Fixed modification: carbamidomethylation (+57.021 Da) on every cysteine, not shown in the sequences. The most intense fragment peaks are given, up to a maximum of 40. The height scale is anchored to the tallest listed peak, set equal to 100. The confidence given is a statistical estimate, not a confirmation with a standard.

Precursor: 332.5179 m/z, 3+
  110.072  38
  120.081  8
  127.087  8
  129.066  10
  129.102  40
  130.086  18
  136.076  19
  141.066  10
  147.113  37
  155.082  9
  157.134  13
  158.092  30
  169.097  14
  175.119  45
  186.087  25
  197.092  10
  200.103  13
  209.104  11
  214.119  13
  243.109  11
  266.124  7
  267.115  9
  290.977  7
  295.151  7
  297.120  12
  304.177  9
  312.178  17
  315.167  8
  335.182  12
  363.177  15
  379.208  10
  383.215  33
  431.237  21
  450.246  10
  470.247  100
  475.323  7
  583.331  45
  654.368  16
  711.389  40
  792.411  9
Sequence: VNAGALSAHR (secure, 99%)
Mass error: +1.0 ppm; Intensity explained: 60%; Protein match: Actin-related protein 6 (ACTR6, Q9GZN1); Location: 125-134; Organism: Homo sapiens; Precursor neutral mass: 994.532 Da
Fragment assignments:
| m/z | ion |
|---|---|
| 110.072 | imm H |
| 129.066 | int(AG) |
| 158.092 | y1-NH3+ |
| 175.119 | y1+ |
| 186.087 | int(NA) |
| 197.092 | b2-NH3+ |
| 200.103 | int(AGA) |
| 209.104 | int(AH) |
| 214.119 | b2+ |
| 243.109 | int(NAG) |
| 295.151 | y2-NH3+ |
| 312.178 | y2+ |
| 383.215 | y3+ |
| 470.247 | y4+ |
| 583.331 | y5+ |
| 654.368 | y6+ |
| 711.389 | y7+ |

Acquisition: The sample under study is from Homo sapiens. Method study testing whether an ultra-tolerant (±500 Da) Sequest database search can assign the many unmatched MS/MS spectra in shotgun proteomics as peptides carrying known or unknown modifications. A deep HEK293T cell proteome dataset, fractionated into 12 fractions each acquired twice, served as test data. Recorded for this sample: strain: HEK293T; material: cells; method: Q Exactive, data-dependent MS/MS. Proteins were digested with trypsin. Acquired with HCD fragmentation.